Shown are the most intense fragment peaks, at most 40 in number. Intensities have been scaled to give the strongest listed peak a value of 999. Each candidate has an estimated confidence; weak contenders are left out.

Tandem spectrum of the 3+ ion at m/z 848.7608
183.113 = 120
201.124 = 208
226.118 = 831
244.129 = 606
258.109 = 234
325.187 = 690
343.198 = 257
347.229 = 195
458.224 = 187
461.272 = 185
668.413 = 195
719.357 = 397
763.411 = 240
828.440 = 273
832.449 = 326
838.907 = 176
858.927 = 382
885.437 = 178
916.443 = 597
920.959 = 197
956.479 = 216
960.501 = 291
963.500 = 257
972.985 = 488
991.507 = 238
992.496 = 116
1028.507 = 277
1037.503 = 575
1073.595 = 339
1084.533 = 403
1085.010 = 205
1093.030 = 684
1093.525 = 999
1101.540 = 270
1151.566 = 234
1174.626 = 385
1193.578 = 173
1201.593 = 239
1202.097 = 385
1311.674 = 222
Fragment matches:
347.229  y3
461.272  y4
719.357  y6
832.449  y7
960.501  y8
1073.595  y9
1174.626  y10
858.927  y15++
916.443  y16++
972.985  y17++
1037.503  y18++
1101.540  y19++
1201.593  y21++
244.129  b2
343.198  b3
885.437  b8
1028.507  y18-H2O++
1093.030  y19-NH3++
226.118  b2-H2O
325.187  b3-H2O
183.113  internal-TV-H2O
201.124  internal-TV
258.109  internal-QE
458.224  internal-TVQE
1093.525  y19-NH3++ 13C
1202.097  y21++ 13C
Proposed sequence: (carb)-VTVQELDGSFNHTLQIEENSLK
Posterior probability: 99%
Competing matches: none
Chemical formula: C109H174N30O40; Theoretical neutral mass: 2543.2504 Da; Share of listed intensity explained: 77%; Backbone bonds with an ion: 15 of 21; Observed mass: 2543.261 Da

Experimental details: Species sampled: Homo sapiens. The proteins had been digested by trypsin. The experiment used HCD for fragmentation.